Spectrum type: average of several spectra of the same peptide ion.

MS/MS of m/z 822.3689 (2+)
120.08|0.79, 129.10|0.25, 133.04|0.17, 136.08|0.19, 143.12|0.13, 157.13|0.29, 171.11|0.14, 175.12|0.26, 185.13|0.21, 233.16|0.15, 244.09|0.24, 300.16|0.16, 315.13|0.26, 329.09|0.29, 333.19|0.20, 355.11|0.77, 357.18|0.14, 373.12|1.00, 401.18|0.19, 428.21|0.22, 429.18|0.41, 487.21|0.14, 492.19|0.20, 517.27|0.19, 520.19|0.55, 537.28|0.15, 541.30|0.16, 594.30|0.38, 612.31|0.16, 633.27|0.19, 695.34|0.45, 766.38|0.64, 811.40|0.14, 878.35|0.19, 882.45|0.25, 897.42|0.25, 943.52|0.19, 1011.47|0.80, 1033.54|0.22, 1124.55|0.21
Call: Q(pyro)TC(cam)FINMATGGFGTR
Estimated confidence: 0.99
Modifications: cyclisation to pyroglutamate on Q1 and carbamidomethylation on C3 | Chemical formula: C70H106N20O22S2 | Calculated monoisotopic mass: 1642.7232 Da | Intensity explained: 60% | Bonds covered: 10 of 14 | Species: Escherichia coli | Order not fixed by the main ion series: Q1-C3, G11-F12, G13-T14
Fragment annotation:
y_1	175.12
y_3	333.19
y_5	537.28
y_6	594.30
y_7	695.34
y_8	766.38
y_9	897.42
y_10	1011.47
y_11	1124.55
b_3	373.12
b_4	520.19
b_5	633.27
b_7	878.35
b_3-H2O	355.11
a_4	492.19
immonium F	120.08
immonium C(cam)	133.04

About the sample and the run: The biological material was derived from Escherichia coli. Fragmentation | HCD.